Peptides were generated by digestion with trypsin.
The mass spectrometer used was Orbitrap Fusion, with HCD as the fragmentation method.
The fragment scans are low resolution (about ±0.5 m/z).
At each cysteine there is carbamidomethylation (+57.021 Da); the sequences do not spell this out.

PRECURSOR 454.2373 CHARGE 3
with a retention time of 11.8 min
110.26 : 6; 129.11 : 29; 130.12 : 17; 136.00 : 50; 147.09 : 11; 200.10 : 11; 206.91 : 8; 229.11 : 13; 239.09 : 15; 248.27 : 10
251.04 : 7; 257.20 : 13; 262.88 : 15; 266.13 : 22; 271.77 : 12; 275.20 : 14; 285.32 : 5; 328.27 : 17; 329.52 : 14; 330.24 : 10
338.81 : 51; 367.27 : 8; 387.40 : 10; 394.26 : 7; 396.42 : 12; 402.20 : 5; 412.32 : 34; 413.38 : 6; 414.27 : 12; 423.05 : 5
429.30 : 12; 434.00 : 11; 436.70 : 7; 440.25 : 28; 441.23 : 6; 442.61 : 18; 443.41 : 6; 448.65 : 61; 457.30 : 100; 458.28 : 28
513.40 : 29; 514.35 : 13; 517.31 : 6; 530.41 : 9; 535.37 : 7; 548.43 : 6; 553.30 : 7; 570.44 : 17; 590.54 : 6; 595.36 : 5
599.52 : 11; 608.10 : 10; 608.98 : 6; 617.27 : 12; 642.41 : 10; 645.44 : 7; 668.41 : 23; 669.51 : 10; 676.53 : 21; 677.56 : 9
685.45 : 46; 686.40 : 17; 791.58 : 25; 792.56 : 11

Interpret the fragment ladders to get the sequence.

The precursor at m/z 454.2373 with charge 3+ has a neutral mass of 1359.690 Da.

Start at 19.018 (water plus a proton) and follow the y series from the C-terminus:
y1 147.09: +128.07 = K/Q
y2 275.20: +128.11 = K/Q
y3 412.32: +137.12 = H
y4 513.40: +101.08 = T
y5 676.53: +163.13 = Y
y6 791.58: +115.05 = D
Gap from the last y ion to MH+: 569.12 = unidentified residues

b-ion ladder, read starting at the N-terminus, from a single proton (1.007):
b? 328.27: +327.26 = unidentified residues
b? 457.30: +129.03 = E
b? 570.44: +113.14 = L/I
b? 685.45: +115.01 = D

Putting the steps together: {327.26}ELDYTH(K/Q)(K/Q). This is not a full sequence. L is written for L/I.

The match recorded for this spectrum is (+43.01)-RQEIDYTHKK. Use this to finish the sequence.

(+43.01)-RQ weighs 327.166, for the gap of 327.26.
Total: 1359.690 Da calculated, 1359.690 Da from the precursor.

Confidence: 0.85
Peak identities:
imm H	110.26
imm Y	136.00
y1	147.09
y3²⁺	206.91
y2	275.20
b2	328.27
y5²⁺	338.81
y3-H2O	394.26
y6²⁺	396.42
y3	412.32
y3 isotope	413.38
a3	429.30
b3-NH3	440.25
b3-NH3 isotope	441.23
precursor-H2O³⁺	448.65
b3	457.30
b3 isotope	458.28
y4	513.40
y4 isotope	514.35
y8²⁺	517.31
b4-NH3	553.30
b4	570.44
b9²⁺	608.10
y5	676.53
y5 isotope	677.56
b5	685.45
b5 isotope	686.40
y6	791.58
y6 isotope	792.56